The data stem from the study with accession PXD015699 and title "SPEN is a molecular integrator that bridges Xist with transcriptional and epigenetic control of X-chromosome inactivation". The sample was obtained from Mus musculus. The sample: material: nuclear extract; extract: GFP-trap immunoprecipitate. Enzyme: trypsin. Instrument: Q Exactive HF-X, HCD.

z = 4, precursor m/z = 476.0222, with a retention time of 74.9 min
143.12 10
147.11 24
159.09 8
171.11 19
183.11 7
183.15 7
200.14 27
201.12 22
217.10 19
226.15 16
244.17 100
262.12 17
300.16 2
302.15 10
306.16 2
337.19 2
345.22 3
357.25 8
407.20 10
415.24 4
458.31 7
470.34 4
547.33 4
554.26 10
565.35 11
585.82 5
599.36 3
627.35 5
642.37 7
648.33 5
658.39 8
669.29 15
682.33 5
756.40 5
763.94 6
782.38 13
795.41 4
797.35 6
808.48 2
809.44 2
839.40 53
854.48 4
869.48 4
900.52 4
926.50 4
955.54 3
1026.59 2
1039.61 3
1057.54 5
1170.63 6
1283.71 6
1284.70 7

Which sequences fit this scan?
FNINDRIKELGMLIPK
Reliability: confident

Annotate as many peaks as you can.
147.11 → y1
226.15 → y2-18
244.17 → y2
262.12 → b2
300.16 → ELG internal
302.15 → LGM internal
357.25 → y3
415.24 → b10(3+)
470.34 → y4
547.33 → y14(3+)
658.39 → y6
763.94 → y13(2+)
869.48 → b15-17(2+)
900.52 → y8